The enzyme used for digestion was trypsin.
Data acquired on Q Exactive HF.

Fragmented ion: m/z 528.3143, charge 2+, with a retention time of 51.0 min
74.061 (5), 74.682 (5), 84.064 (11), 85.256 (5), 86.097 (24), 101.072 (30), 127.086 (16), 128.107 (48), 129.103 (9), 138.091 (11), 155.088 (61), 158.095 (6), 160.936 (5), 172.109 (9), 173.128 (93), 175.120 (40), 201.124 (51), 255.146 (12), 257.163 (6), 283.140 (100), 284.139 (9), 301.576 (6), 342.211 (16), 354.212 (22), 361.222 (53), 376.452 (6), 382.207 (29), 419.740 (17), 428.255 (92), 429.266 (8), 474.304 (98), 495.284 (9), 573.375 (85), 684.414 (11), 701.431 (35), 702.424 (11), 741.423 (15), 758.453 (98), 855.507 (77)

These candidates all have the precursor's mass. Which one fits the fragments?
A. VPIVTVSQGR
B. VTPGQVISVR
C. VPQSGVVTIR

B; VTPGQVISVR. Matched b and y ions stand at 1 for A, 9 for B and 1 for C.

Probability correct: 0.99
Interpreted peaks: 74.061 T immonium, 86.097 L/I immonium, 101.072 Q immonium, 158.095 y1-NH3, 173.128 a2, 175.120 y1, 201.124 b2, 257.163 y2-NH3, 283.140 int(PGQ), 342.211 y6-H2O++, 361.222 y3, 382.207 int(PGQV), 419.740 y8-NH3++, 428.255 y8++, 474.304 y4, 573.375 y5, 701.431 y6, 741.423 y7-NH3, 758.453 y7, 855.507 y8